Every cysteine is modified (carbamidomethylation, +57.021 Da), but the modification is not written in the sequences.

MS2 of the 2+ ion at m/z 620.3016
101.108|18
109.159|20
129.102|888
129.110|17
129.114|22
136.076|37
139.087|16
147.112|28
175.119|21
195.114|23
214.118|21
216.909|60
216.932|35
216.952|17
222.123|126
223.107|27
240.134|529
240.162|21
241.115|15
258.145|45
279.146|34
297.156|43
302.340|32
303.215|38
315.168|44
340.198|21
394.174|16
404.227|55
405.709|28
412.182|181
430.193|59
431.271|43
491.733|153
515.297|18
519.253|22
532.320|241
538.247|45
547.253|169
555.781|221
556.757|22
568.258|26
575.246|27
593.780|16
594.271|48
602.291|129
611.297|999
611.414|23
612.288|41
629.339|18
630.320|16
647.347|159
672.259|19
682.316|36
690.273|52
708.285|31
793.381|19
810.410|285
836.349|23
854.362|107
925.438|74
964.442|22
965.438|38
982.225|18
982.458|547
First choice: EKGDYDTQRK
Posterior probability: 0.99
PTMs: none; Elemental formula: C51H82N16O20; Theoretical neutral mass: 1238.5891 Da; Intensity explained: 82%; Bond coverage: 9 of 9; Protein: Carbamate kinase (QR46_2054, A0A132NV88); Species: Giardia duodenalis; Neutral mass: 1238.589 Da
Ions assigned:
101.108|18 imm K
109.159|20 unassigned
129.102|888 y1-H2O
129.110|17 unassigned
129.114|22 imm R
136.076|37 imm Y
139.087|16 unassigned
147.112|28 y1
175.119|21 unassigned
195.114|23 unassigned
214.118|21 unassigned
216.909|60 unassigned
216.932|35 unassigned
216.952|17 unassigned
222.123|126 unassigned
223.107|27 unassigned
240.134|529 b2-H2O
240.162|21 unassigned
241.115|15 unassigned
258.145|45 b2
279.146|34 unassigned
297.156|43 b3-H2O
302.340|32 unassigned
303.215|38 y2
315.168|44 b3
340.198|21 unassigned
394.174|16 unassigned
404.227|55 unassigned
405.709|28 y6 2+
412.182|181 b4-H2O
430.193|59 b4
431.271|43 y3
491.733|153 y8 2+
515.297|18 y4-NH3
519.253|22 unassigned
532.320|241 y4
538.247|45 b9-H2O 2+
547.253|169 b9 2+
555.781|221 y9 2+
556.757|22 unassigned
568.258|26 unassigned
575.246|27 b5-H2O
593.780|16 unassigned
594.271|48 unassigned
602.291|129 unassigned
611.297|999 precursor-H2O 2+
611.414|23 unassigned
612.288|41 unassigned
629.339|18 y5-H2O
630.320|16 y5-NH3
647.347|159 y5
672.259|19 unassigned
682.316|36 unassigned
690.273|52 b6-H2O
708.285|31 b6
793.381|19 y6-NH3
810.410|285 y6
836.349|23 unassigned
854.362|107 unassigned
925.438|74 y7
964.442|22 y8-H2O
965.438|38 y8-NH3
982.225|18 unassigned
982.458|547 y8

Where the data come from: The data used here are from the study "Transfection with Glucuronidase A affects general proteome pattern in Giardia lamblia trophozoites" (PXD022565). The sample comes from Giardia duodenalis assemblage B. Experimental condition: strain: WBC6; material: trophozoites; genotype: wild type (untransfected); medium: modified TYI-S-33. Proteolytic enzyme: trypsin. Instrument and fragmentation method: Q Exactive HF, HCD.